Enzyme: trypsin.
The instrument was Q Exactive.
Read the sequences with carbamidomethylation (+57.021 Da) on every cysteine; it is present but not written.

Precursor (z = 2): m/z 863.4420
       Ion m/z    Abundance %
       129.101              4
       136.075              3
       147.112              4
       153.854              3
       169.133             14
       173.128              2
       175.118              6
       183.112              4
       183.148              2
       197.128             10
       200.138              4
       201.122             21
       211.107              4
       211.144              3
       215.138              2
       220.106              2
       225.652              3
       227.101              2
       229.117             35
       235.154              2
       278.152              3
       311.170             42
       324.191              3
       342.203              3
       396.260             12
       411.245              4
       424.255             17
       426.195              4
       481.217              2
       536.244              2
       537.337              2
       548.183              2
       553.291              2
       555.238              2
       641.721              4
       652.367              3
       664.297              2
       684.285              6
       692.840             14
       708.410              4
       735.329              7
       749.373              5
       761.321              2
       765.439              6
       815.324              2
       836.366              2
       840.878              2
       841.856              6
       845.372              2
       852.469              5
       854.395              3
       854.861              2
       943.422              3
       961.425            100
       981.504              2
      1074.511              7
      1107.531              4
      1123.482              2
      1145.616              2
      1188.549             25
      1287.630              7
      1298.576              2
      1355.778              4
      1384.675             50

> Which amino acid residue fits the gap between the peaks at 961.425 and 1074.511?
The peaks are 113.086 apart, matching leucine or isoleucine (L/I) with residue mass 113.084.

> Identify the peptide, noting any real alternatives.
{"EVIPVNIPEAQEEMK": 0.99}

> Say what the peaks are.
129.101 -> y1-H2O, 147.112 -> y1, 169.133 -> int. PV-CO, 183.148 -> int. IP-CO, 197.128 -> int. PV, 201.122 -> a2, 211.107 -> b2-H2O, 211.144 -> int. IP, 227.101 -> int. PE, 229.117 -> b2, 278.152 -> y2, 311.170 -> int. PVN, 324.191 -> b3-H2O, 342.203 -> b3, 424.255 -> int. IPVN, 426.195 -> int. PEAQ, 481.217 -> y8²⁺, 536.244 -> y4, 555.238 -> int. PEAQE, 652.367 -> b6, 664.297 -> y5, 684.285 -> int. PEAQEE, 692.840 -> y12²⁺, 735.329 -> y6, 749.373 -> y13²⁺, 765.439 -> b7, 943.422 -> y8-H2O, 961.425 -> y8, 1074.511 -> y9, 1188.549 -> y10, 1287.630 -> y11, 1384.675 -> y12